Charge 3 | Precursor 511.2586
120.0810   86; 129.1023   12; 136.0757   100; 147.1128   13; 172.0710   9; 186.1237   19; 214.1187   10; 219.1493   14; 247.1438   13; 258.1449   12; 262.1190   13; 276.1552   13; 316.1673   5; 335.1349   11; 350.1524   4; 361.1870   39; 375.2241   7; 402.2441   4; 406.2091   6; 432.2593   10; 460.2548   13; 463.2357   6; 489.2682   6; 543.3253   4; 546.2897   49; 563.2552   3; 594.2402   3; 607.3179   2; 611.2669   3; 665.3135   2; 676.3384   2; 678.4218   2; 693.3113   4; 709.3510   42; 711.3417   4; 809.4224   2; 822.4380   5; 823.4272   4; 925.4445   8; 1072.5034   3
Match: VFNVFCLYGNVEK
Probability correct: 99%
Chemical formula: C72H106N16O19S
Intensity explained: 92%
Species: Mus musculus
Order not shown by the fragments: V1-F2
Identified fragments: 120.0810 -> immonium F, 129.1023 -> y1-H2O, 136.0757 -> immonium Y, 147.1128 -> y1, 172.0710 -> internal-GN, 186.1237 -> internal-NV-CO, 214.1187 -> internal-NV, 219.1493 -> a2, 247.1438 -> b2, 258.1449 -> y2-H2O, 262.1190 -> internal-FN, 276.1552 -> y2, 335.1349 -> internal-YGN, 350.1524 -> internal-VFC, 361.1870 -> b3, 375.2241 -> y3, 432.2593 -> a4, 460.2548 -> b4, 463.2357 -> internal-VFCL, 489.2682 -> y4, 546.2897 -> y5, 607.3179 -> b5, 693.3113 -> b6-NH3, 709.3510 -> y6, 822.4380 -> y7, 925.4445 -> y8, 1072.5034 -> y9

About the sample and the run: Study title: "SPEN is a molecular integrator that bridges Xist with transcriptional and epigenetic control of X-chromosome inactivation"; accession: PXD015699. Sample organism: Mus musculus. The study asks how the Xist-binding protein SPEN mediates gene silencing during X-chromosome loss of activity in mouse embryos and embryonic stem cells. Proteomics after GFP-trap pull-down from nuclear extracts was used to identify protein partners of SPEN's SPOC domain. Recorded for this sample: material: nuclear extract; extract: GFP-trap immunoprecipitate. Proteins were subjected to digestion with trypsin. The mass spectrometer used was Q Exactive HF-X, with HCD as the fragmentation method.